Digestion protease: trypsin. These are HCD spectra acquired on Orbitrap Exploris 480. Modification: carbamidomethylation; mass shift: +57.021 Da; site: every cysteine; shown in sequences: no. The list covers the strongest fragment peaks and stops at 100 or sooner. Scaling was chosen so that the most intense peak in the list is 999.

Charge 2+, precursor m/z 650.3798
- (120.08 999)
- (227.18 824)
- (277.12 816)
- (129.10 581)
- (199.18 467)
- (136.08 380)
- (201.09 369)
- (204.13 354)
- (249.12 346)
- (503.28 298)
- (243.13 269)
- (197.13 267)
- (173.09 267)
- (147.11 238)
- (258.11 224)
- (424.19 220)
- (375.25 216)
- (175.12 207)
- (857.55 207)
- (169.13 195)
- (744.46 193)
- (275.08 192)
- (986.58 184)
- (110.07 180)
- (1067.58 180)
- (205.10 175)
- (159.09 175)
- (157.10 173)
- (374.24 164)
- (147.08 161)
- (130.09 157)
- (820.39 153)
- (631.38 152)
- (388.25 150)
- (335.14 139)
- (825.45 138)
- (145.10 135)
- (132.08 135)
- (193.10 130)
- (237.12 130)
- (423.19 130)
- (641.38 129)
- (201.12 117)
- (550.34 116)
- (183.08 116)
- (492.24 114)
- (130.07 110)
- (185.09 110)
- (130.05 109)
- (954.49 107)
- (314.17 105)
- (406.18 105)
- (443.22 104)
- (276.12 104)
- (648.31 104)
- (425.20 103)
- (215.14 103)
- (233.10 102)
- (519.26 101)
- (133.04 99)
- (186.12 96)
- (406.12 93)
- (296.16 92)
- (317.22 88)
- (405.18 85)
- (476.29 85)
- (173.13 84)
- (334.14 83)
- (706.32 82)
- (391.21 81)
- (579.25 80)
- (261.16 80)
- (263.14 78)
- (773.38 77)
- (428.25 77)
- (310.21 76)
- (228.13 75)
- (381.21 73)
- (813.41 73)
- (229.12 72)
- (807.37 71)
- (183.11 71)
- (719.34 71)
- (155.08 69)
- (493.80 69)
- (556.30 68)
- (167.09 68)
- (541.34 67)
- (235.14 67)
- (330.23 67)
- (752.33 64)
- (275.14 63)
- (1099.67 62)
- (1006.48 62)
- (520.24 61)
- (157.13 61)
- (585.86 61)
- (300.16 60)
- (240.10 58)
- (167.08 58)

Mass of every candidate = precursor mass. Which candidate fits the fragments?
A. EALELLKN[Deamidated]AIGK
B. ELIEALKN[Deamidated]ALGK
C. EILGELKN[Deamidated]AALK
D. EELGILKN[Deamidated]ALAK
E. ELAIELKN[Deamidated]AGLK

Best fit: A

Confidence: 0.99
Assignments: 129.10 is y1-H2O, 201.09 is b2, 204.13 is y2, 503.28 is y5, 173.09 is a2, 147.11 is y1, 857.55 is y8, 744.46 is y7, 986.58 is y9, 130.09 is y1-NH3, 631.38 is y6, 388.25 is y4, 641.38 is p-H2O++, 550.34 is y10++, 183.08 is b2-H2O, 314.17 is b3, 443.22 is b4, 425.20 is b4-H2O, 186.12 is y2-H2O, 296.16 is b3-H2O, 317.22 is y3, 428.25 is int. LKN[Deamidated]A, 493.80 is y9++, 556.30 is b5, 541.34 is y10-H2O++, 1099.67 is y10, 585.86 is y11++, 300.16 is int. N[Deamidated]AI